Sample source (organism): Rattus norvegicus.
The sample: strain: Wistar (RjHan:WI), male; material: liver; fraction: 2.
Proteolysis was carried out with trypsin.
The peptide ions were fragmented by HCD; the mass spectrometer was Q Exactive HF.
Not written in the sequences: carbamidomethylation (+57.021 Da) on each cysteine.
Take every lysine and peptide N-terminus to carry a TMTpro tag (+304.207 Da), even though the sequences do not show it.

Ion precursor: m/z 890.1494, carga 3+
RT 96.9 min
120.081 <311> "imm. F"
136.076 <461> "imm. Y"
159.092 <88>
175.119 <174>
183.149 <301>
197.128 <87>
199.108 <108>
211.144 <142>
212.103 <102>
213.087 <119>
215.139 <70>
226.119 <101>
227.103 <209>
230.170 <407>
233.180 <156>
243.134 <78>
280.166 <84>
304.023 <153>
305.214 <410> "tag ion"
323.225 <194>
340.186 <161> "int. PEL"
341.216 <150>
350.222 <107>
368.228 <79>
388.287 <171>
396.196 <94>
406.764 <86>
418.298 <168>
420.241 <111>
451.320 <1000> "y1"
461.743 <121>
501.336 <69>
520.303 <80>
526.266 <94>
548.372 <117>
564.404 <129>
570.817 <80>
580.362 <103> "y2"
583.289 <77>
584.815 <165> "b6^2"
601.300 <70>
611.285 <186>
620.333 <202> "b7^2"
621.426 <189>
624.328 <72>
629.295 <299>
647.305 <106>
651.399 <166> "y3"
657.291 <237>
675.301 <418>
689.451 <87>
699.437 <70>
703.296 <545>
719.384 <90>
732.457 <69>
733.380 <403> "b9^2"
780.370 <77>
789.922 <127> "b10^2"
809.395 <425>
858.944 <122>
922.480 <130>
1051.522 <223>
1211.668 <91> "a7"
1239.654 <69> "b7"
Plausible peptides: {"RHPYFYAPELLYYAEK": 0.90}
Mods: only the fixed ones
Chemical formula: C117[13C]14H188N24[15N]4O31
Calculated monoisotopic mass: 2667.4346 Da
Backbone bonds with an ion: 7 of 15
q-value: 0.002
Precursor neutral mass: 2667.426 Da
Order not shown by the fragments: R1-Y6, P8-E9, L11-Y13